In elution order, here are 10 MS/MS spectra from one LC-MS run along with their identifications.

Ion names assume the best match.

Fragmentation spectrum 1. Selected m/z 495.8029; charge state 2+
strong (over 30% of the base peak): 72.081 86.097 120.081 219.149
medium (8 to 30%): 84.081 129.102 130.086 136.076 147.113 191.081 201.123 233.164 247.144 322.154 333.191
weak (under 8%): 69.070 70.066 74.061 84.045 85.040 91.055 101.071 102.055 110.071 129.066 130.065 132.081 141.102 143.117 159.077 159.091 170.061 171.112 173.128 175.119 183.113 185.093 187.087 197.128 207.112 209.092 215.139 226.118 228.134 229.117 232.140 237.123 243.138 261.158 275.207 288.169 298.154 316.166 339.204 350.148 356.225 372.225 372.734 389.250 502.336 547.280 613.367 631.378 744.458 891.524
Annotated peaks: 147.113 y1, 275.207 y2, 389.250 y3, 502.336 y4, 631.378 y5, 744.458 y6, 372.734 y6++, 891.524 y7, 247.144 b2, 129.102 y1-H2O, 130.086 y1-NH3, 372.225 y3-NH3, 613.367 y5-H2O, 219.149 a2, 228.134 IN internal, 233.164 FL-CO internal, 261.158 FL internal, 72.081 imm V, 84.045 imm E-H2O, 84.081 imm K-NH3, 86.097 imm L/I, 102.055 imm E, 120.081 imm F
Top hit: VFLEINKK
Posterior probability: 99%
Cleavages seen: 7 of 7
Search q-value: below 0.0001
Protein match: Uncharacterized protein (BG04_3018, A0A0B6A9B3)
Location: 79-86
Taxon: Priestia megaterium
Residues whose order the peaks leave open: none

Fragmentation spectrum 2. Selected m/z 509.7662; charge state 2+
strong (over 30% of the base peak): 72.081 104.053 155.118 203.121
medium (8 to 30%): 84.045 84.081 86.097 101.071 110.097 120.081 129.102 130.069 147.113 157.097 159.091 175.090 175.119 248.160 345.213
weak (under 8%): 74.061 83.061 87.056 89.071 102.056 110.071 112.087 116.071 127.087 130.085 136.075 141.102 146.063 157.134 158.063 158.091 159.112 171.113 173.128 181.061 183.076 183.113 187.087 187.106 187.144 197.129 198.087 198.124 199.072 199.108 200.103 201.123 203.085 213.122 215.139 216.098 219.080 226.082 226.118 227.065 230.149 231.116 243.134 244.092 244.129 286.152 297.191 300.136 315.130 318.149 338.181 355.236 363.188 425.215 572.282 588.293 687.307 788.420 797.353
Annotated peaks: 147.113 y1, 248.160 y2, 345.213 y3, 588.293 y5, 788.420 y7, 231.116 b2, 318.149 b3, 129.102 y1-H2O, 130.085 y1-NH3, 230.149 y2-H2O, 300.136 b3-H2O, 203.121 a2, 72.081 imm V, 74.061 imm T, 84.045 imm Q-NH3, 84.081 imm K-NH3, 86.097 imm L/I, 101.071 imm Q, 104.053 imm M
Top hit: VMSLQDPTK
Posterior probability: 98%
Cleavages seen: 6 of 8
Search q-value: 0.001
Protein match: Tryptophan--tRNA ligase (trpS, A0A0B6AJZ9)
Location: 183-191
Taxon: Priestia megaterium
Residues whose order the peaks leave open: V1-M2, Q5-D6

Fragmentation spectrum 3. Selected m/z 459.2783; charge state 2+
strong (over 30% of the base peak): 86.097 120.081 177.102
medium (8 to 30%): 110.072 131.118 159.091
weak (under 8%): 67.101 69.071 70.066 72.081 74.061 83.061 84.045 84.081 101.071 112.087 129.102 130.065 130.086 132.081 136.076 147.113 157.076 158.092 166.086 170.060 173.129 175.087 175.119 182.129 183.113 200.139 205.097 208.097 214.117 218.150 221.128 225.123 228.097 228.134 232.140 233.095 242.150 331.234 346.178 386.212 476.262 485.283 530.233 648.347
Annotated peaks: 147.113 y1, 218.150 y2, 331.234 y3, 242.150 b2, 129.102 y1-H2O, 130.086 y1-NH3, 200.139 y2-H2O, 225.123 b2-NH3, 346.178 TML internal, 74.061 imm T, 84.045 imm Q-NH3, 84.081 imm K-NH3, 86.097 imm L/I, 101.071 imm Q
Top hit: IQTMLLAK
Posterior probability: 95%
Cleavages seen: 4 of 7
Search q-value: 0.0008
Protein match: Pur operon repressor PurR (purR, A0A0B6AFF7)
Location: 183-190
Taxon: Priestia megaterium
Residues whose order the peaks leave open: I1-Q2, T3-L5

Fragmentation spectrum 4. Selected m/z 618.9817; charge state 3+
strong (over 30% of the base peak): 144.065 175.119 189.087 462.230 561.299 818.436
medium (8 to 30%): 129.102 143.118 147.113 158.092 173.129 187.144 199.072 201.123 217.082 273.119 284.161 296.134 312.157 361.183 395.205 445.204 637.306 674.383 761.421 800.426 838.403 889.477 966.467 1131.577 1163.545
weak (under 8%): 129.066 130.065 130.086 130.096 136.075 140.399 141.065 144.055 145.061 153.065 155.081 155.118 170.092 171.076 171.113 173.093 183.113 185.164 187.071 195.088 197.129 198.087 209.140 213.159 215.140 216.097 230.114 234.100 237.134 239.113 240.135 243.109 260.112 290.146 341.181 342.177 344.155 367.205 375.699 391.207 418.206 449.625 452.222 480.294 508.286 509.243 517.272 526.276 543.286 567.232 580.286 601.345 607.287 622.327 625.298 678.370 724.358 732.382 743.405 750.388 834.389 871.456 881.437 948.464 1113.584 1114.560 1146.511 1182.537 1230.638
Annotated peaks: 175.119 y1, 290.146 y2, 361.183 y3, 462.230 y4, 561.299 y5, 674.383 y6, 761.421 y7, 818.436 y8, 889.477 y9, 1131.577 y11, 1230.638 y12, 217.082 b2, 625.298 b6, 724.358 b7, 838.403 b8, 966.467 b9, 158.092 y1-NH3, 273.119 y2-NH3, 344.155 y3-NH3, 445.204 y4-NH3, 543.286 y5-H2O, 743.405 y7-H2O, 800.426 y8-H2O, 871.456 y9-H2O, 1114.560 y11-NH3, 199.072 b2-H2O, 312.157 b3-H2O, 607.287 b6-H2O, 948.464 b9-H2O, 1163.545 b12-H2O, 189.087 a2, 129.066 AG internal, 143.118 LG-CO internal, 145.061 GS internal, 155.081 TA-H2O internal, 171.113 LG internal, 173.093 TA internal, 173.129 SL-CO internal, 183.113 SL-H2O internal, 185.164 LV-CO internal, 187.071 AD internal, 187.144 TL-CO internal, 197.129 TL-H2O internal, 198.087 AGS-H2O internal, 201.123 SL internal, 209.140 HV-CO internal, 213.159 LV internal, 215.140 TL internal, 216.097 AGS internal, 237.134 HV internal, 239.113 TH internal, 243.109 NQ internal, 296.134 GTH internal, 342.177 VNQ internal, 395.205 GTHV internal, 452.222 THVN internal
Top hit: DTLGTHVNQAGSLVTADR
Posterior probability: 99%
Cleavages seen: 13 of 17
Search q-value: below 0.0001
Protein match: Alanine--tRNA ligase (alaS, A0A0B6ATM3)
Location: 578-595
Taxon: Priestia megaterium
Residues whose order the peaks leave open: D1-T2, L3-H6

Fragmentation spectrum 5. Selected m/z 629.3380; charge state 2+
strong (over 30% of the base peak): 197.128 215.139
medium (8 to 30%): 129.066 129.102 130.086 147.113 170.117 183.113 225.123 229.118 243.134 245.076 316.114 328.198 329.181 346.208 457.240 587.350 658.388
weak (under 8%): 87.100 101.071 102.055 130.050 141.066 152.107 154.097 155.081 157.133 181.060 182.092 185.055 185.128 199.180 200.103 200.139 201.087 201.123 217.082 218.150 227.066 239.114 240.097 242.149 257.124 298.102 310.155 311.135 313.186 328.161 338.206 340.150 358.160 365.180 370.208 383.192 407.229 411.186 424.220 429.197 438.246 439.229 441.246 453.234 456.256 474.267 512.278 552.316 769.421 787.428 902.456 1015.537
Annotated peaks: 147.113 y1, 218.150 y2, 346.208 y3, 474.267 y4, 587.350 y5, 658.388 y6, 787.428 y7, 902.456 y8, 1015.537 y9, 243.134 b2, 129.102 y1-H2O, 130.086 y1-NH3, 200.139 y2-H2O, 201.123 y2-NH3, 328.198 y3-H2O, 329.181 y3-NH3, 456.256 y4-H2O, 457.240 y4-NH3, 769.421 y7-H2O, 225.123 b2-H2O, 338.206 b3-H2O, 453.234 b4-H2O, 102.055 a1, 215.139 a2, 157.133 AL-CO internal, 185.128 AL internal, 200.103 QA internal, 201.087 EA internal, 217.082 DE-CO internal, 227.066 DE-H2O internal, 229.118 LD internal, 242.149 LQ internal, 245.076 DE internal, 257.124 QQ internal, 298.102 DEA-H2O internal, 313.186 ALQ internal, 316.114 DEA internal, 328.161 QQA internal, 340.150 LDE-H2O internal, 358.160 LDE internal, 370.208 LQQ internal, 429.197 LDEA internal, 441.246 ALQQ internal, 101.071 imm Q
Top hit: EILDEALQQAK
Posterior probability: 99%
Cleavages seen: 9 of 10
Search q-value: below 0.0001
Protein match: Polyribonucleotide nucleotidyltransferase (pnp, A0A0B6AVR9)
Location: 518-528
Taxon: Priestia megaterium
Residues whose order the peaks leave open: E1-I2

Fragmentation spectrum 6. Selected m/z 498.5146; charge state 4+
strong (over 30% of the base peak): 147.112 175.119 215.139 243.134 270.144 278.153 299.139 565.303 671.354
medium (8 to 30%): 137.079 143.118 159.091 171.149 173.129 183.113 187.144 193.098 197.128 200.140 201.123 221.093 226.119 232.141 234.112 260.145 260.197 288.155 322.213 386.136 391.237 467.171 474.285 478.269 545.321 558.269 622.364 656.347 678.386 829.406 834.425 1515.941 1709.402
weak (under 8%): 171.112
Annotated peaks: 147.112 y1, 278.153 y2, 391.237 y3, 478.269 y4, 565.303 y5, 678.386 y6, 243.134 b2, 215.139 a2, 270.144 LSS-H2O internal, 288.155 LSS internal
Top hit: LEDGKAKEEALELSSLMK
Posterior probability: 90%
Cleavages seen: 7 of 17
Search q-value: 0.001
Protein match: Cell-wall binding lipofamily protein (BG04_3639, A0A0B6AT70)
Location: 118-135
Taxon: Priestia megaterium
Residues whose order the peaks leave open: L1-E2, D3-E12

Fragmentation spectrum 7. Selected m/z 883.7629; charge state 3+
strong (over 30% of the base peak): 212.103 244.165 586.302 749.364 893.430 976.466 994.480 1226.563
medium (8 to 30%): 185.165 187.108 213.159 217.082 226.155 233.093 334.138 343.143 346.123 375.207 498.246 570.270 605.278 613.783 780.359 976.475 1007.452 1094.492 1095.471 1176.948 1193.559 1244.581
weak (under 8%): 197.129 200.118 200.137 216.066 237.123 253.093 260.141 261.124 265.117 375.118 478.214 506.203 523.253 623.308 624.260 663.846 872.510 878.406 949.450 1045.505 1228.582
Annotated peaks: 244.165 y2, 375.207 y3, 586.302 y5, 749.364 y6, 878.406 y7, 1007.452 y8, 1094.492 y9, 1193.559 y10, 780.359 b7, 893.430 b8, 994.480 b9, 1244.581 b11, 226.155 y2-H2O, 976.475 b9-H2O, 570.270 b10-H2O++, 1226.563 b11-H2O, 613.783 b11-H2O++, 185.165 VL-CO internal, 187.108 SV internal, 212.103 PN internal, 213.159 VL internal, 217.082 SE internal, 237.123 TY-CO internal, 253.093 HD internal, 261.124 YP internal, 265.117 TY internal, 343.143 PNM internal, 346.123 SEE internal
Top hit: GVLHDEELTYSVIVSEEYPNMPK
Posterior probability: 99%
Cleavages seen: 12 of 22
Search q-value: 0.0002
Protein match: Octanoyltransferase LipM (lipM, A0A0B6AHS2)
Location: 81-103
Taxon: Priestia megaterium
Residues whose order the peaks leave open: G1-E7, Y10-S11, V12-I13, P19-N20, P22-K23

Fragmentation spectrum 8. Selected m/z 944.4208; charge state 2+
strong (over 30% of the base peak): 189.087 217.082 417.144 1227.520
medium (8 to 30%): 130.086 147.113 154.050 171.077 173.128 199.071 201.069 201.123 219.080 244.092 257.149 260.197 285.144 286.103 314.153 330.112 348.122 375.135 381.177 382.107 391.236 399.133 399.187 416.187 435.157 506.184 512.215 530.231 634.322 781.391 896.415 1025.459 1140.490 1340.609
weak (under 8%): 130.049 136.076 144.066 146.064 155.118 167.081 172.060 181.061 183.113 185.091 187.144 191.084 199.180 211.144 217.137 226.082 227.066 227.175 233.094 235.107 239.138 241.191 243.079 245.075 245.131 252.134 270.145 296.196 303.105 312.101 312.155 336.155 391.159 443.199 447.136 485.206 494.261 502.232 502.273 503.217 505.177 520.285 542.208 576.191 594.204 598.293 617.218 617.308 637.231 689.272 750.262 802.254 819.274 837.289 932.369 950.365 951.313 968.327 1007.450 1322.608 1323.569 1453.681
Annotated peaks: 147.113 y1, 260.197 y2, 391.236 y3, 520.285 y4, 634.322 y5, 781.391 y6, 896.415 y7, 1025.459 y8, 1140.490 y9, 1227.520 y10, 1340.609 y11, 1453.681 y12, 217.082 b2, 348.122 b3, 435.157 b4, 130.086 y1-NH3, 502.273 y4-H2O, 1007.450 y8-H2O, 1323.569 y11-NH3, 199.071 b2-H2O, 330.112 b3-H2O, 417.144 b4-H2O, 530.231 b5-H2O, 189.087 a2, 173.128 SI-CO internal, 183.113 SI-H2O internal, 191.084 MS-CO internal, 199.180 IL-CO internal, 201.069 MS-H2O internal, 201.123 SI internal, 217.137 ML-CO internal, 219.080 MS internal, 226.082 NE-H2O internal, 227.066 DE-H2O internal, 227.175 IL internal, 244.092 NE internal, 245.075 DE internal, 245.131 ML internal, 375.135 NEM internal, 391.159 FNE internal, 447.136 SDED internal, 506.184 EDFN internal
Top hit: SEMSILSDEDFNEMLK
Posterior probability: 99%
Cleavages seen: 14 of 15
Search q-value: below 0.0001
Protein match: Type 2 lantibiotic biosynthesis LanM family protein (lanM, A0A0B6B0E3)
Location: 37-52
Taxon: Priestia megaterium
Residues whose order the peaks leave open: S1-E2

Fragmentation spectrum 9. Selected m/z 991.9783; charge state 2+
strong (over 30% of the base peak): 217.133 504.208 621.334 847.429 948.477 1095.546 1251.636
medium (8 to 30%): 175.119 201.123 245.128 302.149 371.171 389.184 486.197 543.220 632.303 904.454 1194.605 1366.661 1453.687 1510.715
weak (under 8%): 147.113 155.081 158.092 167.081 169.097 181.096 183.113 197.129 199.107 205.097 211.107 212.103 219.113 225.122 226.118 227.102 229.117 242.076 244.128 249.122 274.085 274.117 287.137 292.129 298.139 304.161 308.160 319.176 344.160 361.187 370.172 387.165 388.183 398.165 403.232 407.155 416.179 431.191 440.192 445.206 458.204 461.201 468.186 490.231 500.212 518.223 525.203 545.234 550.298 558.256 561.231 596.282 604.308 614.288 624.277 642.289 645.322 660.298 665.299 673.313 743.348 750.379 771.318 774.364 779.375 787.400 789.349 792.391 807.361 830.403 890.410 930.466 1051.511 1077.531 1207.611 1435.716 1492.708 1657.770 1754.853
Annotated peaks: 175.119 y1, 304.161 y2, 403.232 y3, 550.298 y4, 621.334 y5, 750.379 y6, 847.429 y7, 948.477 y8, 1095.546 y9, 1194.605 y10, 1251.636 y11, 1366.661 y12, 1453.687 y13, 1510.715 y14, 1657.770 y15, 229.117 b2, 158.092 y1-NH3, 287.137 y2-NH3, 604.308 y5-NH3, 830.403 y7-NH3, 930.466 y8-H2O, 1077.531 y9-H2O, 1492.708 y14-H2O, 211.107 b2-H2O, 308.160 b3-H2O, 201.123 a2, 181.096 TP-H2O internal, 197.129 VP internal, 199.107 TP internal, 205.097 FG internal, 217.133 PF-CO internal, 219.113 AF internal, 227.102 PE internal, 245.128 PF internal, 249.122 FT internal, 274.117 FGS-H2O internal, 292.129 FGS internal, 298.139 PEA internal, 302.149 PFG internal, 389.184 PFGS internal, 407.155 FGSD internal, 445.206 PEAF internal, 504.208 PFGSD internal, 561.231 PFGSDG internal, 673.313 PEAFVE internal
Top hit: EVPFGSDGVFTPEAFVER
Posterior probability: 99%
Cleavages seen: 16 of 17
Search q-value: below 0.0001
Protein match: Methionine--tRNA ligase (metG, A0A0B6AGZ0)
Location: 340-357
Taxon: Priestia megaterium
Residues whose order the peaks leave open: E1-V2

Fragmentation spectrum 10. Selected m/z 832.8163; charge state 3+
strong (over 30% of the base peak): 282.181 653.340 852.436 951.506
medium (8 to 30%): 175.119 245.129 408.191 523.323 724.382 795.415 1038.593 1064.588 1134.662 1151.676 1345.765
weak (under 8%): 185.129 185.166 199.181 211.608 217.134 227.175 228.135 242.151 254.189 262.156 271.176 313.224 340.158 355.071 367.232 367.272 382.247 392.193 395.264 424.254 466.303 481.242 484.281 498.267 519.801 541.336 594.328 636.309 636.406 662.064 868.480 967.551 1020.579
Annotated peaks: 175.119 y1, 653.340 y5, 724.382 y6, 795.415 y7, 852.436 y8, 951.506 y9, 1064.588 y10, 1345.765 y13, 185.129 b2, 541.336 b6, 967.551 b11, 1038.593 b12, 1151.676 b13, 392.193 y3-NH3, 636.309 y5-NH3, 523.323 b6-H2O, 636.406 b7-H2O, 1020.579 b12-H2O, 1134.662 b13-NH3, 199.181 IL-CO internal, 217.134 PF-CO internal, 227.175 IL internal, 228.135 VGA internal, 242.151 LGA internal, 245.129 PF internal, 282.181 ALP internal, 395.264 LPAL internal, 408.191 PFY internal
Top hit: ALVGSILGANAALPALIVGAAPFYAR
Posterior probability: 90%
Cleavages seen: 12 of 25
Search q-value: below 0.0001
Protein match: Methionine import system permease protein metI (metI, A0A0B6AX77)
Location: 86-111
Taxon: Priestia megaterium
Residues whose order the peaks leave open: A1-L2, V3-I6, L7-A11, P14-L16, P22-A25

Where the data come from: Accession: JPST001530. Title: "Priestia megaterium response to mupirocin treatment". Derived from Priestia megaterium NBRC 15308 = ATCC 14581. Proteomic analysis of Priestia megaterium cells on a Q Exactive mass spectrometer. The sample: strain: NBRC 15308 (ATCC 14581). Protein digestion was performed with trypsin. Instrument: Q Exactive.